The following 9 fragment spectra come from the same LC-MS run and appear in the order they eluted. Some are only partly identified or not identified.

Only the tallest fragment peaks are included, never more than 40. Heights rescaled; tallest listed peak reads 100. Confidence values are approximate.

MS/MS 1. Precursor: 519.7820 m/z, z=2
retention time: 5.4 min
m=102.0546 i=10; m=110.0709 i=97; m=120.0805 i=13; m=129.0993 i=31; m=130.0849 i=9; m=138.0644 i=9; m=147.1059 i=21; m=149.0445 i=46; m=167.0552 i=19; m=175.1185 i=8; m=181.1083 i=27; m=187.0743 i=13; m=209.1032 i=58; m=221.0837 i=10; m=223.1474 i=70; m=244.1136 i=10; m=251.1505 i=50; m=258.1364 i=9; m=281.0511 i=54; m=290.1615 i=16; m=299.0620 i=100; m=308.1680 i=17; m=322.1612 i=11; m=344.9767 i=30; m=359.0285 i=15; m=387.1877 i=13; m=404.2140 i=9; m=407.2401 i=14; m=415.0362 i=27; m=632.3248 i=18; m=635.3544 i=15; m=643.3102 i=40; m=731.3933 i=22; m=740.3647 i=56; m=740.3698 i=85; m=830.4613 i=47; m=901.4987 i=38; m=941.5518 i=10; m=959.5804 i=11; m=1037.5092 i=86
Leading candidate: HAVVLDQEK [0.99]
Ions assigned:
- y3 +QEK, 404.2140
- y5 +LD, 632.3248
- y6 +V, 731.3933
- y7 +V, 830.4613
- y8 +A, 901.4987
- b2 +HA, 209.1032
- b3 +V, 308.1680
- b4 +V, 407.2401
- b6 +LD, 635.3544
- y1-NH3, 130.0849
- y3-NH3, 387.1877
- b3-H2O, 290.1615
- a2, 181.1083
- E immonium, 102.0546
- H immonium, 110.0709

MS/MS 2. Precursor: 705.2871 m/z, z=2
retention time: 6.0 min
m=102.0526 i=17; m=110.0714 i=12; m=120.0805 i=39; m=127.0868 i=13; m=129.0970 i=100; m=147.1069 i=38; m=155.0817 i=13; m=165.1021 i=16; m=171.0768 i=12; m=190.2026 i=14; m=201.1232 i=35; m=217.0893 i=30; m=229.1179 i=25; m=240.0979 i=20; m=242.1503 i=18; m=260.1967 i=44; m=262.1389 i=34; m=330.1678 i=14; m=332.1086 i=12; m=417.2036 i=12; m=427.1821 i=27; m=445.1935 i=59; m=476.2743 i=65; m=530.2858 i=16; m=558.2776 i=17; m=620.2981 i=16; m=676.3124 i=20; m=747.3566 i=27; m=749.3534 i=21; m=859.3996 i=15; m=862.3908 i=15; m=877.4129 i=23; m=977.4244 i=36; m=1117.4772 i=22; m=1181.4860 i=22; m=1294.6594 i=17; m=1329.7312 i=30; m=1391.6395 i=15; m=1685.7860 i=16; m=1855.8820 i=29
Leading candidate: VEGM(ox)DADAEVDDK [0.90]
Ions assigned:
- y2 +DK, 262.1389
- y6, 676.3124
- y8 +AD, 862.3908
- y9 +D, 977.4244
- y11 +GM(ox), 1181.4860
- b2 +VE, 229.1179
- y11-CH4SO, 1117.4772
- a2, 201.1232

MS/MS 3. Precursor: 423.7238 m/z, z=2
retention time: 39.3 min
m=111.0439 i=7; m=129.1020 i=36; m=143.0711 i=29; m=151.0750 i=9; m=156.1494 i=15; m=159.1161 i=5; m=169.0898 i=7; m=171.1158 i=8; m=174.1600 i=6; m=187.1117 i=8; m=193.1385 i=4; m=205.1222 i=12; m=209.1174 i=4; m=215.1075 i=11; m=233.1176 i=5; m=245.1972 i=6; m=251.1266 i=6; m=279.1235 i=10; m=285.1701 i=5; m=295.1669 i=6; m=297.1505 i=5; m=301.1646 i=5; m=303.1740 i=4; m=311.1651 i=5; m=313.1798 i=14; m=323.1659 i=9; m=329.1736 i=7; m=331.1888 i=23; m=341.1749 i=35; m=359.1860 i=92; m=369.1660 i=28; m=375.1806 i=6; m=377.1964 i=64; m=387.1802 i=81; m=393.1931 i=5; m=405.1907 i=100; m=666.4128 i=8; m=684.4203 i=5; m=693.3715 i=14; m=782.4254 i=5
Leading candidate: none found

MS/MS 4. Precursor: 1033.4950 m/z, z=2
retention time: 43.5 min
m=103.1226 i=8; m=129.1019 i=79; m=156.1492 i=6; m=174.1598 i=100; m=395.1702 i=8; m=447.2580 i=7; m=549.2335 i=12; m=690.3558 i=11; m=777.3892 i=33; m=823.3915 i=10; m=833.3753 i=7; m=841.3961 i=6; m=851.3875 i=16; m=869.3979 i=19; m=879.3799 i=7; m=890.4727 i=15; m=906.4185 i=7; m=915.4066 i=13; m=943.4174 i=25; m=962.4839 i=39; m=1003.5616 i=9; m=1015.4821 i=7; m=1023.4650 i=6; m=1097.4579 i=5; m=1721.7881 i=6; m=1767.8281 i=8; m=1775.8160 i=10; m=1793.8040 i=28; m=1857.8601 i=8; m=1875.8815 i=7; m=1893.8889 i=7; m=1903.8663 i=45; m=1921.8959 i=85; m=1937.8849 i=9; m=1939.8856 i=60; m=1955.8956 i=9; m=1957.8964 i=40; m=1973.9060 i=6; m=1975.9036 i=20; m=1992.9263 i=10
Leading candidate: no confident match

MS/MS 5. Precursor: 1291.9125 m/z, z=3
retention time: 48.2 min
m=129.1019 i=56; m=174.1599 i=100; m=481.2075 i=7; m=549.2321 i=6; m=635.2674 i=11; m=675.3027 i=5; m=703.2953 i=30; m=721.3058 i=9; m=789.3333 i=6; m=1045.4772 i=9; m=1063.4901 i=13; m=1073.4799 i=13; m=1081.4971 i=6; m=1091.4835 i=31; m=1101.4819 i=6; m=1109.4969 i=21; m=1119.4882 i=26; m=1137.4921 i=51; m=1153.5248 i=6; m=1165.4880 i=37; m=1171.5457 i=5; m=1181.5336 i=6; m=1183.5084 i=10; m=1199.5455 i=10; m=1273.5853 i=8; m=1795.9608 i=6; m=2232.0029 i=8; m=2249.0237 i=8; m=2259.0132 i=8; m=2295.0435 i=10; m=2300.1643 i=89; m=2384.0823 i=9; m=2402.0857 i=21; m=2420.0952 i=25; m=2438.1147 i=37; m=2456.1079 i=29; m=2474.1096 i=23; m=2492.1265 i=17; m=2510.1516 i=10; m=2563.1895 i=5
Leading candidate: unidentified

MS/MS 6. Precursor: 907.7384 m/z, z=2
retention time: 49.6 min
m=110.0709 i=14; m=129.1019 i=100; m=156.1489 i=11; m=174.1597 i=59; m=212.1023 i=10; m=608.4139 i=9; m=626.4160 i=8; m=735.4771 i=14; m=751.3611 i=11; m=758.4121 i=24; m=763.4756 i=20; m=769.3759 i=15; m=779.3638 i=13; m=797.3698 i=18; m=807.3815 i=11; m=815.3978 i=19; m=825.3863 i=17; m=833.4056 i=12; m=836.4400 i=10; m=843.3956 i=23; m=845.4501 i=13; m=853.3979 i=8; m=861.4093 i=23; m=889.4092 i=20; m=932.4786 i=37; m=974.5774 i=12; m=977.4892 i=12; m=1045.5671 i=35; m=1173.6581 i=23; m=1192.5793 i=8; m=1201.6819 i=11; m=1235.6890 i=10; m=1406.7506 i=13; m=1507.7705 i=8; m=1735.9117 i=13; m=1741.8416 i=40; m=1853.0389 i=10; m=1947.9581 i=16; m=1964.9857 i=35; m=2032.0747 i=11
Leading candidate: unknown

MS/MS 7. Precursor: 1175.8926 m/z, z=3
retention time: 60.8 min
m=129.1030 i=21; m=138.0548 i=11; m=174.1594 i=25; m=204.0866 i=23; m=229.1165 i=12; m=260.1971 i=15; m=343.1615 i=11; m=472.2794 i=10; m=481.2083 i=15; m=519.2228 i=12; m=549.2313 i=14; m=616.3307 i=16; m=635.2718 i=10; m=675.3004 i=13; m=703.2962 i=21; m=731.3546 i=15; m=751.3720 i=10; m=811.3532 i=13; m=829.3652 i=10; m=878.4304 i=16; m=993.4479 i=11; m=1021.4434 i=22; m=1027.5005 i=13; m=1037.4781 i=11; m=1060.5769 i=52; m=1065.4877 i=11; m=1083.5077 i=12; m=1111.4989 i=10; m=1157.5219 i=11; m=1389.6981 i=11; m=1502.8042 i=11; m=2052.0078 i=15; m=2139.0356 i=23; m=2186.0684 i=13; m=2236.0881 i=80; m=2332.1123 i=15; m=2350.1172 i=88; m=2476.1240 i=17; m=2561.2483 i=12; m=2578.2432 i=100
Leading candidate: unassigned

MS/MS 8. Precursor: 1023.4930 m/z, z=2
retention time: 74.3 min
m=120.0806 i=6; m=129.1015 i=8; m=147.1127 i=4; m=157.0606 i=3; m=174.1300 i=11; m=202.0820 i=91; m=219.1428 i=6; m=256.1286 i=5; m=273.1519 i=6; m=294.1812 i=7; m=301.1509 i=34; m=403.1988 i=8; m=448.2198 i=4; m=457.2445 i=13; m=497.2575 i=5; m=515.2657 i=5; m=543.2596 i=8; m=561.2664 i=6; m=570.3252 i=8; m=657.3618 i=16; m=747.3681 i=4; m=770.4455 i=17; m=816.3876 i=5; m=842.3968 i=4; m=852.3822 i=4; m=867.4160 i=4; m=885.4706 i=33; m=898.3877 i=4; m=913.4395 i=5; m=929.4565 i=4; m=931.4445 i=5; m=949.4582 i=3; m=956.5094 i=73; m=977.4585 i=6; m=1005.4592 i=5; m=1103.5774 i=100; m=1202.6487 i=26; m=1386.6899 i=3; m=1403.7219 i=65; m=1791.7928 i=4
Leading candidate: unassigned

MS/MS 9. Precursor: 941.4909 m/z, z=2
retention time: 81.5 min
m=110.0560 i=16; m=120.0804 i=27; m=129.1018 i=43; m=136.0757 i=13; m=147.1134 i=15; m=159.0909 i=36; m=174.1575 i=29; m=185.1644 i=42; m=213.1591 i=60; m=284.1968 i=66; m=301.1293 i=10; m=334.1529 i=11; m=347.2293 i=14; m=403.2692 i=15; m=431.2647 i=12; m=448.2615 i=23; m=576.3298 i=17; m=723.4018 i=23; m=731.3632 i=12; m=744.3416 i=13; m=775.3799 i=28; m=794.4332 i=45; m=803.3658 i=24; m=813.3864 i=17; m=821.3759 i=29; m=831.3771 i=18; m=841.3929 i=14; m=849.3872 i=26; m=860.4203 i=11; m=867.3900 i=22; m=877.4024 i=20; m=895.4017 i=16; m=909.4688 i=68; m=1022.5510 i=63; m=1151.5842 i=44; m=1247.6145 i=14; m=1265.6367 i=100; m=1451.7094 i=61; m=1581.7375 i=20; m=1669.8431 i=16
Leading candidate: VLAFWNEIDAFQTSLK [0.99]
Ions assigned:
- y1 +K, 147.1134
- y3 +SL, 347.2293
- y5 +QT, 576.3298
- y6 +F, 723.4018
- y7 +A, 794.4332
- y8 +D, 909.4688
- y9 +I, 1022.5510
- y10 +E, 1151.5842
- y11 +N, 1265.6367
- y12 +W, 1451.7094
- y14 +AF, 1669.8431
- b2 +VL, 213.1591
- b3 +A, 284.1968
- b4 +F, 431.2647
- b7 +WNE, 860.4203
- y1-H2O, 129.1018
- y11-H2O, 1247.6145
- y13-NH3, 1581.7375
- a2, 185.1644
- a4, 403.2692
- WN internal, 301.1293
- FW internal, 334.1529
- F immonium, 120.0804
- W immonium, 159.0909

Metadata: Digested with trypsin.